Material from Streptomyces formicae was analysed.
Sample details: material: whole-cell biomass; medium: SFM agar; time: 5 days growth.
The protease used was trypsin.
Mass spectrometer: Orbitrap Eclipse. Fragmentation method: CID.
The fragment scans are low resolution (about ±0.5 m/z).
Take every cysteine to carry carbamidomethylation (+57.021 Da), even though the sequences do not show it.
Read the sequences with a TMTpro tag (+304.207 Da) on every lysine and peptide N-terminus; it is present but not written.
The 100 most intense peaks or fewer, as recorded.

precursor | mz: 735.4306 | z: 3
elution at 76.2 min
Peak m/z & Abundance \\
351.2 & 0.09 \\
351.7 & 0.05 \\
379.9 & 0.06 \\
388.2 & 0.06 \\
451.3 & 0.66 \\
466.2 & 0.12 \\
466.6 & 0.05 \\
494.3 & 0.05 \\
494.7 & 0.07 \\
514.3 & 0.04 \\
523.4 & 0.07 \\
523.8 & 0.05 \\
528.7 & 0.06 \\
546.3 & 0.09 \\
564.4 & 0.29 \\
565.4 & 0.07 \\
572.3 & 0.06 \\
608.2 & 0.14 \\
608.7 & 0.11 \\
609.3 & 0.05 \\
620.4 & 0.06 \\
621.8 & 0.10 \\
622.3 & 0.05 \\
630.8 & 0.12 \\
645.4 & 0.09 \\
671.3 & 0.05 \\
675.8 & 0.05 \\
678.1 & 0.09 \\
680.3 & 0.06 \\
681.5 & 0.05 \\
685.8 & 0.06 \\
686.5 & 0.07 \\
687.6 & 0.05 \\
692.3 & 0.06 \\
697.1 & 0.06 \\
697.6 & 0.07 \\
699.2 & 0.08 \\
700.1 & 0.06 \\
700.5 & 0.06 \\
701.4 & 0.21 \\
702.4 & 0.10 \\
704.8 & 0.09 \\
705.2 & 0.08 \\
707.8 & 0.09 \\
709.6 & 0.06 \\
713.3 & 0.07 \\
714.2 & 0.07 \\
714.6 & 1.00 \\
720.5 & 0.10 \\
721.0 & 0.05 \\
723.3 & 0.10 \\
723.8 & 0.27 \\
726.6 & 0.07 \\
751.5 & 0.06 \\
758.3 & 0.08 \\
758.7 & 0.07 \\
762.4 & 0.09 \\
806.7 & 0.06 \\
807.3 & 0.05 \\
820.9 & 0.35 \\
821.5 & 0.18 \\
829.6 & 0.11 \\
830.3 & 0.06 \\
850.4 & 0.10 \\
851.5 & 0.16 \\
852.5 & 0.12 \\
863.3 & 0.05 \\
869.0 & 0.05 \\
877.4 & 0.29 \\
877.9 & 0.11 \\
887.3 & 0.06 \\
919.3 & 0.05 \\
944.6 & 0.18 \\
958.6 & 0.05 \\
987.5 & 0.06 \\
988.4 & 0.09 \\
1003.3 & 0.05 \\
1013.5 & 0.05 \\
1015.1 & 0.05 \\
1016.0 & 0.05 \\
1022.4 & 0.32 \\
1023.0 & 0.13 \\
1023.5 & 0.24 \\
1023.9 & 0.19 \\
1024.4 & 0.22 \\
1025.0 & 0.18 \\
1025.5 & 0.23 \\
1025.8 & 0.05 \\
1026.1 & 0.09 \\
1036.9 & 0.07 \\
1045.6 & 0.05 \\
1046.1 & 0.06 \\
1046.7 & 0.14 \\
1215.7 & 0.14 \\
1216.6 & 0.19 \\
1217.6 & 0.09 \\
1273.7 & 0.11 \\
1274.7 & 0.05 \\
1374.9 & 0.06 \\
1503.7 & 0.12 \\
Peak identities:
mz,ion
451.3,y1 +K
564.4,y2 +I
701.4,y3 +H
351.2,y3++
466.2,y5++ +TE
630.8,y8++ +TLD
723.8,y10++ +AD
546.3,b2 +QI
645.4,b3 +V
944.6,b6 +LAD
1045.6,b7 +T
523.4,b7++
1273.7,b9 +LD
1374.9,b10 +T
1503.7,b11 +E
820.9,b12++ +H
877.4,b13++ +I
621.8,y8-H2O++
829.6,b5 or y12++
565.4,y2 isotope
702.4,y3 isotope
1274.7,b9 isotope
Best hit: QIVLADTLDTEHIK
Reliability: 99%
Other possibilities: none
Modifications: only the fixed ones | Elemental formula: C86[13C]14H168N20[15N]4O30 | Intensity explained: 32% | Bond coverage: 10 of 13 | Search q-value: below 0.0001 | Observed mass: 2203.270 Da